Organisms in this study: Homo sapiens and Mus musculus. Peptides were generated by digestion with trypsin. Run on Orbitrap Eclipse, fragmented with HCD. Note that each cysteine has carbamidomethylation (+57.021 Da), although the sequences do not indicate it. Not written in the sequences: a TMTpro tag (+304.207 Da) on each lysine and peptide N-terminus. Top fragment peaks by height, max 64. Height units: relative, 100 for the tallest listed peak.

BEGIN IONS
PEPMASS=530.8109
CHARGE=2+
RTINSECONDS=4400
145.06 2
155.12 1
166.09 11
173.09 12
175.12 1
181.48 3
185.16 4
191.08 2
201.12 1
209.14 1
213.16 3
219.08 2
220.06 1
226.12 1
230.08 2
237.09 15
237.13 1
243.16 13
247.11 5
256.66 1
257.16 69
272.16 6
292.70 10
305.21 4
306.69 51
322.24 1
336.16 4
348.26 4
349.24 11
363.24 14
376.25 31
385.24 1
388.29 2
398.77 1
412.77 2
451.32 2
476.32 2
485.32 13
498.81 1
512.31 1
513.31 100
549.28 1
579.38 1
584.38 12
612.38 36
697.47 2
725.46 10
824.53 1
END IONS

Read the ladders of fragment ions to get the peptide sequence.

With a charge of 2+, the precursor at m/z 530.8109 amounts to 1059.607 Da as a neutral molecule.

The b series is read from the N-terminus and starts from a proton (1.007):
b1 376.25: +375.24 = A with the terminal +304.21
b2 513.31: +137.06 = H
b3 612.38: +99.07 = V
b4 725.46: +113.08 = L/I
b5 824.53: +99.07 = V
From the end of the b ladder to the whole peptide (MH+, less water): 218.07 = possibly A + M(+15.99), or M + S

Together the steps give AHVLV(218.07 Da), with each open stretch written as its mass. I and L are not distinguished.

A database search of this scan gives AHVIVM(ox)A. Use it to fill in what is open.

218.07 = M(ox)A (calculated 218.073)
The whole peptide comes to 1059.607 Da, against 1059.607 measured.

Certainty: 0.98
Matched peaks:
  513.31 b2
  612.38 b3
  376.25 b1
  237.09 y2
  363.24 b4^2
  485.32 a2
  173.09 y2-CH4SO
  584.38 a3
  725.46 b4
  272.16 y3-CH4SO
  247.11 internal-VM(ox)
  336.16 y3
  348.26 a1
  305.21 whole tag
  185.16 internal-VI-CO
  213.16 internal-VI
  219.08 y2-H2O
  697.47 a4
  412.77 b5^2
  498.81 parent-CH4SO^2
  237.13 internal-HV
  209.14 internal-HV-CO
  824.53 b5
  385.24 y4-CH4SO